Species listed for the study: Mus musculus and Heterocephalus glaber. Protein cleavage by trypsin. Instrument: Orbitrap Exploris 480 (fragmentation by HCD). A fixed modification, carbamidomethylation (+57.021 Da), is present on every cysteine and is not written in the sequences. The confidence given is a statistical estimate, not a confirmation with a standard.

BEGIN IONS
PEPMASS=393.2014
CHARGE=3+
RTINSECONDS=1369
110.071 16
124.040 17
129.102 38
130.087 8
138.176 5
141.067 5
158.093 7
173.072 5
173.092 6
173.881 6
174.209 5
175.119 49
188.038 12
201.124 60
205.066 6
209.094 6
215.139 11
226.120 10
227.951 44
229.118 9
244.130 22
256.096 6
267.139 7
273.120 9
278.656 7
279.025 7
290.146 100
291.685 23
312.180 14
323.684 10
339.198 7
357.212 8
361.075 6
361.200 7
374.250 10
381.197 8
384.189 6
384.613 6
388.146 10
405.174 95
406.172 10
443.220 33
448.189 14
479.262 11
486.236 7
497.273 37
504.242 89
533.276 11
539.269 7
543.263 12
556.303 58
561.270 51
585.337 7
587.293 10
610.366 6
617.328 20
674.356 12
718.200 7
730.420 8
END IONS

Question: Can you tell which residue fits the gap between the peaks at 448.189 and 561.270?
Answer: Gap: 113.081 | Match: leucine or isoleucine (L/I) | Residue mass: 113.084

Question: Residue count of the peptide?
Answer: Number of residues: 10.

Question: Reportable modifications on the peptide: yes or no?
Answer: Yes, record oxidation on M2.

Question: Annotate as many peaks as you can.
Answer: 175.119: y1 +R; 290.146: y2 +D; 405.174: y3 +D; 504.242: y4 +V; 617.328: y5 +I; 730.420: y6 +L; 205.066: b2 +GM[Oxidation]; 448.189: b4 +DK; 561.270: b5 +L; 674.356: b6 +I; 158.093: y1-NH3; 273.120: y2-NH3; 388.146: y3-NH3; 486.236: y4-H2O; 141.067: b2-CH4SO; 256.096: b3-CH4SO; 384.189: b4-CH4SO; 497.273: b5-CH4SO; 543.263: b5-H2O; 533.276: a5; 244.130: DK internal; 357.212: DKL internal

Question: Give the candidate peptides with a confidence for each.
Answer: GM[Oxidation]DKLIVDDR (prob. 99%)

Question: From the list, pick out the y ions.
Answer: y1, y2, y3, y4, y5 and y6.